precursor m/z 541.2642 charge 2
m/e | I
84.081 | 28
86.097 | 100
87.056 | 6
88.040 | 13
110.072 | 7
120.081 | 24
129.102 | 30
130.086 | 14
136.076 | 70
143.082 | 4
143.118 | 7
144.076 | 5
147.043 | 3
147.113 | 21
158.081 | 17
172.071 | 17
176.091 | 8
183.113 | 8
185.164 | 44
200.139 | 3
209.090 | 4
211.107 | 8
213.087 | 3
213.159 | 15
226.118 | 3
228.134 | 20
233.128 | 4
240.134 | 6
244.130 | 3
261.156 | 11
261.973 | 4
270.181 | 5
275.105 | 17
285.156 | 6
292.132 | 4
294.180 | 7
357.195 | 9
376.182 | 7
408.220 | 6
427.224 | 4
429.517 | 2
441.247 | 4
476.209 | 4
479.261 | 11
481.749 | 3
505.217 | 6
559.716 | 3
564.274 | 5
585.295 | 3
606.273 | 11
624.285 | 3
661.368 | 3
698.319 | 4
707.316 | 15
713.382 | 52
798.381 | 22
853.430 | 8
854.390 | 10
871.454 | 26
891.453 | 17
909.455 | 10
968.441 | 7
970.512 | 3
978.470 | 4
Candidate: LNFTTEDNK, firm
Share of listed intensity explained: 43% | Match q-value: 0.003 | Precursor neutral mass: 1080.514 Da
Assignments: 84.081 [K-NH3 immonium], 86.097 [L/I immonium], 87.056 [N immonium], 88.040 [D immonium], 120.081 [F immonium], 129.102 [y1-H2O], 130.086 [y1-NH3], 147.113 [y1], 200.139 [a2], 211.107 [b2-NH3], 228.134 [b2], 244.130 [y2-NH3], 261.156 [y2], 357.195 [b3-H2O], 376.182 [y3], 476.209 [y8-NH3 2+], 505.217 [y4], 606.273 [y5], 707.316 [y6], 854.390 [y7], 968.441 [y8]

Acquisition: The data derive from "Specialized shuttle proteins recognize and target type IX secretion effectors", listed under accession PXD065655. Taxonomy: Flavobacterium johnsoniae. Sample details: strain: CJ1827 (streptomycin-resistant derivative of ATCC 17061); material: cell lysate; medium: Casitone Yeast Extract (CYE); extract: anti-GFP co-immunoprecipitation after DSSO cross-linking. Enzyme used for proteolysis: trypsin. These spectra were measured on Q Exactive Plus. Fragment peaks have been charge-reduced to 1+ wherever their charge could be determined.